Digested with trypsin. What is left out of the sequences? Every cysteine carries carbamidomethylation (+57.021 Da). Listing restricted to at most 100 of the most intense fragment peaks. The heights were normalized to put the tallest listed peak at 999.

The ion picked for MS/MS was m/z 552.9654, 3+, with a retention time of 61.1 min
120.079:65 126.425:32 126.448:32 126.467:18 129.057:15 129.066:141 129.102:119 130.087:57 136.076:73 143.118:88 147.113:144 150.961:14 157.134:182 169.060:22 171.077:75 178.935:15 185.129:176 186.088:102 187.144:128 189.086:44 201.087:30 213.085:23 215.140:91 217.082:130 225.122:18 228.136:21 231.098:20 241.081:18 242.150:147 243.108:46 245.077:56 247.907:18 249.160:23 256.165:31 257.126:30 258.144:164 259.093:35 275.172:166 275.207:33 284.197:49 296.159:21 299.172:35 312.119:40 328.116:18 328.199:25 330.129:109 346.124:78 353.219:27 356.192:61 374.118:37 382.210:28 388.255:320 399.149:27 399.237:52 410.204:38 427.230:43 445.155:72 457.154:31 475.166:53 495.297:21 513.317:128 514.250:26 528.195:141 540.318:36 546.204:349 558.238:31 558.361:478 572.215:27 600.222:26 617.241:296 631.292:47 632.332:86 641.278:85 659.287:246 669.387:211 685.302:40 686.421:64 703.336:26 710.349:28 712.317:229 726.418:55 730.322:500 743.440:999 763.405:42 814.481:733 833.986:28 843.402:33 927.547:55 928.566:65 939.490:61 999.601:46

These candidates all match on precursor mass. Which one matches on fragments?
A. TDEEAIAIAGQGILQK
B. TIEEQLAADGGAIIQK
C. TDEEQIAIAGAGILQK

A. How many b and y ions match? 14 for A, 5 for B and 8 for C.

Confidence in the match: secure, 99%
Labelled peaks: internal AG (129.066); y1-H2O (129.102); y1-NH3 (130.087); y1 (147.113); internal AI-CO (157.134); internal AI (185.129); internal GQ (186.088); a2 (189.086); internal EA (201.087); b2 (217.082); internal EE-CO (231.098); internal EE-H2O (241.081); internal LQ (242.150); internal GQG (243.108); internal DE (245.077); internal AIA (256.165); internal AGQ (257.126); y2-NH3 (258.144); internal EE (259.093); y2 (275.172); internal GIL (284.197); internal QGI (299.172); internal EEA-H2O (312.119); b3-H2O (328.116); internal EEA (330.129); b3 (346.124); internal GQGI (356.192); internal DEE (374.118); y3 (388.255); internal DEEA (445.155); b4-H2O (457.154); b4 (475.166); b5-H2O (528.195); b5 (546.204); y5 (558.361); a6 (631.292); b6-H2O (641.278); b6 (659.287); y6-NH3 (669.387); y6 (686.421); b7-H2O (712.317); y7-NH3 (726.418); b7 (730.322); y7 (743.440); y8 (814.481); b8 (843.402)